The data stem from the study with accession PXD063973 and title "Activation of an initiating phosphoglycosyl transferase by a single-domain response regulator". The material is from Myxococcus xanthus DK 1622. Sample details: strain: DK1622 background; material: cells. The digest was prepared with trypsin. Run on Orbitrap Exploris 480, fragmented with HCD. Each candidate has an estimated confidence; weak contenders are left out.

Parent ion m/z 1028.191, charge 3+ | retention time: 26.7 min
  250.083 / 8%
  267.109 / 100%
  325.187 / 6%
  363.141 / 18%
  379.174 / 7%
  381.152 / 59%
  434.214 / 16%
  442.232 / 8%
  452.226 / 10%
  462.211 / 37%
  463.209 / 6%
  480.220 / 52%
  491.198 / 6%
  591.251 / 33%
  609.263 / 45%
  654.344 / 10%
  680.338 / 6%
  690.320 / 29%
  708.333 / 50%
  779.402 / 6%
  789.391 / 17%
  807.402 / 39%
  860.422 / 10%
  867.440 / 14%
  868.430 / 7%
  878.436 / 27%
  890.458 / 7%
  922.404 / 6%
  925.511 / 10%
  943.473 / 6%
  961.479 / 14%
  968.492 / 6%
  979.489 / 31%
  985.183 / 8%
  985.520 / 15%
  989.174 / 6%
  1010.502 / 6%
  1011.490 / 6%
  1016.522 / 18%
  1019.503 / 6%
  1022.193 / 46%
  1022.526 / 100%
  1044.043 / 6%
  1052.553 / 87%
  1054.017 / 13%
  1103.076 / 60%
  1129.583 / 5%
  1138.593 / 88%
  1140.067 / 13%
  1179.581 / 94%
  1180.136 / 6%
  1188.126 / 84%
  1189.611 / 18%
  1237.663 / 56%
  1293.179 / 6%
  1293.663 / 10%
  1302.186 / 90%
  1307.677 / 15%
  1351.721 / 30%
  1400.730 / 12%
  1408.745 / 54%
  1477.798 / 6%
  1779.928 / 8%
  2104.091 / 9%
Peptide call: EHNVEVVATPQVTNSGLKPNTPFTFEAR
Est. probability: 99%
Lower-ranked matches: nothing close
PTMs: none | Monoisotopic mass: 3081.5520 Da | Backbone bonds with an ion: 15 of 27 | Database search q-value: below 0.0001 | Residues whose order the peaks leave open: P10-V12, T13-S15, G16-L17, P19-N20, P22-R28
Annotated peaks: 267.109 -> b2, 325.187 -> PQV internal, 363.141 -> b3-H2O, 381.152 -> b3, 442.232 -> NVEV internal, 452.226 -> a4, 462.211 -> b4-H2O, 480.220 -> b4, 591.251 -> b5-H2O, 609.263 -> b5, 654.344 -> y11++, 680.338 -> a6, 690.320 -> b6-H2O, 708.333 -> b6, 789.391 -> b7-H2O, 807.402 -> b7, 860.422 -> b8-H2O, 867.440 -> y7, 878.436 -> b8, 890.458 -> y16++, 961.479 -> b9-H2O, 968.492 -> y8, 979.489 -> b9, 985.183 -> y27+++, 985.520 -> y27+++ iso1, 1022.193 -> prec-H2O+++, 1022.526 -> prec-NH3+++, 1044.043 -> y19-NH3++, 1052.553 -> y19++, 1103.076 -> y20++, 1129.583 -> y21-H2O++, 1138.593 -> y21++, 1179.581 -> y10, 1188.126 -> y22++, 1237.663 -> y23++, 1293.179 -> y24-H2O++, 1293.663 -> y24-NH3++, 1302.186 -> y24++, 1307.677 -> y11, 1351.721 -> y25++, 1408.745 -> y26++, 1477.798 -> y13, 1779.928 -> y16, 2104.091 -> y19